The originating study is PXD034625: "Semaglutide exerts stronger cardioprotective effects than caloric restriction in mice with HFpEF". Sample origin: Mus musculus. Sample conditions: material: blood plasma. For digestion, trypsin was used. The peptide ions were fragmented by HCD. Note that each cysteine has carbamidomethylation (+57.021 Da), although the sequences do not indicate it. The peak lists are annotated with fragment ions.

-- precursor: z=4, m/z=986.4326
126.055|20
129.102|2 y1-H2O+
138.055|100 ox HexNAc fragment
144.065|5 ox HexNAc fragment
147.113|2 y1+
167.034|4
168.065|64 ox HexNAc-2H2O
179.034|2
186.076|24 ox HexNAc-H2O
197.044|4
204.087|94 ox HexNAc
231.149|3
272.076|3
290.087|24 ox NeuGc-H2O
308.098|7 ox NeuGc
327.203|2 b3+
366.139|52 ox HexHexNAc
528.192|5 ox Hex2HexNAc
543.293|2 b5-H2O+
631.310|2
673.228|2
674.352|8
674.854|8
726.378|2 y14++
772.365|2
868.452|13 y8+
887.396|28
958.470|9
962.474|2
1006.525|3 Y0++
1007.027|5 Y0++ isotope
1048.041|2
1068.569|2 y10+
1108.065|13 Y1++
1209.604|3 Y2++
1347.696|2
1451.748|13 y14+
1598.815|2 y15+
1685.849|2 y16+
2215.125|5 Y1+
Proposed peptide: VN[Glycan:HexNAc4Hex5NeuGc1]LSFPSAQSLPASDTHLK picked at isotope +1 (0.90)
Modifications: an N-glycan of composition HexNAc4Hex5NeuGc1 on N2; Elemental formula: C162H261N29O83; Matched intensity: 82%; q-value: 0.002; Protein's organism: Mus musculus; Neutral mass: 3941.701 Da (M+1 peak); Stretches of unproven order: V1-L3, P6-Q9, S10-L11, P12-L18